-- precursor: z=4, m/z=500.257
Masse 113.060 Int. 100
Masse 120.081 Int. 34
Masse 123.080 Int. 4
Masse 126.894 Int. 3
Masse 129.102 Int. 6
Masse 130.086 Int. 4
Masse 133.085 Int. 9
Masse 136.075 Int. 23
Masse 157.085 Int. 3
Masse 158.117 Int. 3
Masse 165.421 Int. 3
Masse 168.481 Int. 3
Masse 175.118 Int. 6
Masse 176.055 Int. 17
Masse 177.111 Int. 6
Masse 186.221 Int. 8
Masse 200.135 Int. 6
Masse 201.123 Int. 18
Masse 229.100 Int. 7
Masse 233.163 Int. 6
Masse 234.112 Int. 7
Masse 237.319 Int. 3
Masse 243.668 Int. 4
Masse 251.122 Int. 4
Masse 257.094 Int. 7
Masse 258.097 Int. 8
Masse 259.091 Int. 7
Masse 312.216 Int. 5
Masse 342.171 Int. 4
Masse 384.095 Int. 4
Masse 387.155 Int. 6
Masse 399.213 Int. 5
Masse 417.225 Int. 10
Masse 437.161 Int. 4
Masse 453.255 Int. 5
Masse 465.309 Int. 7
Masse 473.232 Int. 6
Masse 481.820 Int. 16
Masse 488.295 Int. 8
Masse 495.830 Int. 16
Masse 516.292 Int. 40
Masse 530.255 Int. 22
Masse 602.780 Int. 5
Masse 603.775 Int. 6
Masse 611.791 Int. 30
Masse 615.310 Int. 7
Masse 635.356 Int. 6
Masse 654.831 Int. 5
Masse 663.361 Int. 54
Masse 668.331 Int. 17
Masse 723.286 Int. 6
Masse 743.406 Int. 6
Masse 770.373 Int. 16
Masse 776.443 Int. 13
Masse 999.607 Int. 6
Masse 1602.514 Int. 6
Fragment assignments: {"imm(F)": 120.08, "imm(Y)": 136.08, "y1": 175.12, "b3-H2O": 399.21, "b3": 417.23, "y8 2+": 473.23, "a4": 488.30, "b4": 516.29, "y9 2+": 530.26, "y10-H2O 2+": 602.78, "y10 2+": 611.79, "y5": 615.31, "b5": 663.36, "y11 2+": 668.33, "y6": 743.41, "b6": 776.44}
Peptide candidates: {"RPYVFIYNSDKDPVER": "99%"}
Chemical formula: C91H136N24O27; Calculated monoisotopic mass: 1997.0007 Da; Protein: Kinesin-like protein KIF1B (KIF1B, O60333); Residues: 1727-1742; Organism: Homo sapiens; Precursor neutral mass: 1996.999 Da; Residues whose order the peaks leave open: R1-Y3, S9-D10, D12-E15

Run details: The analysed material came from Homo sapiens. Peptides were generated by digestion with trypsin. The fragmentation method was HCD.